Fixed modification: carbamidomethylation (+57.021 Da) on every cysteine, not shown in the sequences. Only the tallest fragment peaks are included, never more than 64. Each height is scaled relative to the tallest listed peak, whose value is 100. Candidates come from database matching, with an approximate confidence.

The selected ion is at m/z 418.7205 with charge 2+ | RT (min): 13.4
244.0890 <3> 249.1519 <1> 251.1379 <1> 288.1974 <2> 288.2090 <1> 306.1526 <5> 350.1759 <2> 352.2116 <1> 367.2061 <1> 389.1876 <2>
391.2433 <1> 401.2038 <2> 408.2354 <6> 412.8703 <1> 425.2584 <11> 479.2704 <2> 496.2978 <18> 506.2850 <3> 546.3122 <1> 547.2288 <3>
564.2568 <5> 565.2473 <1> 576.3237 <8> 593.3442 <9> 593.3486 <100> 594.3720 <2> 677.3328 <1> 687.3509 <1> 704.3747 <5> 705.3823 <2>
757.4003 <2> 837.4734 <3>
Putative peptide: DQPAHLR, 95%
Modified residues: none | Elemental formula: C35H57N13O11 | Precursor mass error: -4.3 ppm | Explained intensity: 79% | Backbone bonds with an ion: 4 of 6 | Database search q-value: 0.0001 | Protein's organism: Caulobacter vibrioides | Cleavage: one end was not made by the enzyme
Labelled peaks: [(593.3486, "y5"), (496.2978, "y4"), (425.2584, "y3"), (576.3237, "y5-NH3"), (408.2354, "y3-NH3"), (704.3747, "y6-NH3"), (306.1526, "int. PAH"), (244.0890, "b2"), (705.3823, "y6-NH3 iso1"), (288.1974, "y2"), (479.2704, "y4-NH3")]

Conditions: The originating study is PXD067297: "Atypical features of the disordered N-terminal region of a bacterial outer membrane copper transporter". In terms of species, the sample is from Caulobacter vibrioides NA1000. Cleaved with trypsin. Acquisition instrument: timsTOF Pro.